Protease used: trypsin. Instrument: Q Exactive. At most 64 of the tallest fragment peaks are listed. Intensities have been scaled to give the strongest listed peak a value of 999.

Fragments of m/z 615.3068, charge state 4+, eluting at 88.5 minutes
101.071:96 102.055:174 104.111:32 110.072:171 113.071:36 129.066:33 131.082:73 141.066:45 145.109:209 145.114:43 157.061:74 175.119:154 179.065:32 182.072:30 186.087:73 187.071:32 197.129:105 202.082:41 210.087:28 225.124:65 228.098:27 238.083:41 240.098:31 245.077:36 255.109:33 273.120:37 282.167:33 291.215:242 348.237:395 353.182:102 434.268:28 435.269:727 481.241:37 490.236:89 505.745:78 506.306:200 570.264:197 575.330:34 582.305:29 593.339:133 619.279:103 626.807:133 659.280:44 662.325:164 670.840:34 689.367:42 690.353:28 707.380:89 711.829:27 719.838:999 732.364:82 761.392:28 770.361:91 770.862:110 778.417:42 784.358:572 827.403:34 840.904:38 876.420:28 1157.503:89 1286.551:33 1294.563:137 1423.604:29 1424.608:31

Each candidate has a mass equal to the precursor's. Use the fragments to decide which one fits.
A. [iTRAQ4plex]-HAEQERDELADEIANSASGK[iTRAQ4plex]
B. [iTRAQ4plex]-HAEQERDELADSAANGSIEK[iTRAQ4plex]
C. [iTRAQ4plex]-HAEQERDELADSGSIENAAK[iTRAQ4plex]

[iTRAQ4plex]-HAEQERDELADEIANSASGK[iTRAQ4plex], listed as A. Matching b and y ions: 16 for A, 7 for B and 7 for C.

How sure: 99%
Interpreted peaks: 101.071 is imm Q, 102.055 is imm E, 110.072 is imm H, 145.109 is tag ion, 186.087 is int(AN), 187.071 is int(AD), 202.082 is int(NS), 245.077 is int(DE), 255.109 is int(ANS-H2O), 273.120 is int(ANS), 282.167 is b1+, 291.215 is y1+, 348.237 is y2+, 435.269 is y3+, 505.745 is b7++, 506.306 is y4+, 570.264 is b8++, 575.330 is y5-H2O+, 593.339 is y5+, 626.807 is b9++, 662.325 is b10++, 689.367 is y6-H2O+, 690.353 is y6-NH3+, 707.380 is y6+, 719.838 is b11++, 761.392 is y7-NH3+, 778.417 is y7+, 784.358 is b12++, 840.904 is b13++, 876.420 is b14++